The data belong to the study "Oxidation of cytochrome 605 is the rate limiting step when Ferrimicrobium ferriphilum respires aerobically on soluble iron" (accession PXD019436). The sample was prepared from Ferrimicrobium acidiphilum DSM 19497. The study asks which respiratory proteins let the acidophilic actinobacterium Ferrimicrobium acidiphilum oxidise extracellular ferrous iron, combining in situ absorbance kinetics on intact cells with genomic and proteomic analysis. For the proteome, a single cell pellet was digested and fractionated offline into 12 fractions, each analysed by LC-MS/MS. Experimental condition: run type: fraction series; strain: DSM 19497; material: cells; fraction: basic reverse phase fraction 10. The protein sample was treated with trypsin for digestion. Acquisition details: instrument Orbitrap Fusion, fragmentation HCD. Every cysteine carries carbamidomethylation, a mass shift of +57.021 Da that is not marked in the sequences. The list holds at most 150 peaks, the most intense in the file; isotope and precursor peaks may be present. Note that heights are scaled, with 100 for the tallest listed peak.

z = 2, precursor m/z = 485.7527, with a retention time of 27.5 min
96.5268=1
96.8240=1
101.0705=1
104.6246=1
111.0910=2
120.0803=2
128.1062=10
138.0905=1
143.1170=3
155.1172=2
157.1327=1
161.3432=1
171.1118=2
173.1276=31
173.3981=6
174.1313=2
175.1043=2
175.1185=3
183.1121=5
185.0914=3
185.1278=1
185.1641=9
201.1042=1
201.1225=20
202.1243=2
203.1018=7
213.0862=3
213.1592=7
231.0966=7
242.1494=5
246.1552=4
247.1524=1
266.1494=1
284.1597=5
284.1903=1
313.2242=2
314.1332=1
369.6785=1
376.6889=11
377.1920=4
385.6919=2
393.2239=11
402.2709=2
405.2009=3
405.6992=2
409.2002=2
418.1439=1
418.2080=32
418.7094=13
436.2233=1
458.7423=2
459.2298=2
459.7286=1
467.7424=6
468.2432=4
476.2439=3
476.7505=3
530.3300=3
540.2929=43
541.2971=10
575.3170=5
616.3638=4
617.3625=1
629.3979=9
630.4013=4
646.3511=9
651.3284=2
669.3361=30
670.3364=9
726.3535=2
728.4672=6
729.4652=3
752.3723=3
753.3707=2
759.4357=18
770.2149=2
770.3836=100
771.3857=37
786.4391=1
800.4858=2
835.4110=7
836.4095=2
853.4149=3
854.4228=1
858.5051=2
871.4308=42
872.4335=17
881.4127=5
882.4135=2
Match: VTTEFFAR (confidence 0.99)
Modified residues: none
Calculated mass: 969.4920 Da
Precursor error: -1.2 ppm
Share of listed intensity explained: 65%
Cleavages seen: 7 of 7
Protein match: Methylenetetrahydrofolate reductase (metF, A0A0D8FTE4)
Location: 275-282
Species: Ferrimicrobium acidiphilum
Residues the ladder does not order: none
Peak identities:
120.0803: immonium F
173.1276: a2
174.1313: a2 isotope
175.1185: y1
183.1121: b2-H2O
185.0914: int. TT-H2O
201.1225: b2
202.1243: b2 isotope
203.1018: int. TT
213.0862: int. TE-H2O
231.0966: int. TE
246.1552: y2
284.1597: b3-H2O
376.6889: y6-H2O++
377.1920: y6-H2O++ isotope
385.6919: y6++
393.2239: y3
436.2233: y7++
540.2929: y4
541.2971: y4 isotope
651.3284: y5-H2O
669.3361: y5
670.3364: y5 isotope
752.3723: y6-H2O
753.3707: y6-H2O isotope
770.3836: y6
771.3857: y6 isotope
853.4149: y7-H2O
854.4228: y7-H2O isotope
871.4308: y7
872.4335: y7 isotope
Probably co-isolated: LVLAVTEAR [z=2] - b2 213.1592, y4 476.2439, y5 575.3170, y6 646.3511, y7 759.4357, y8 858.5051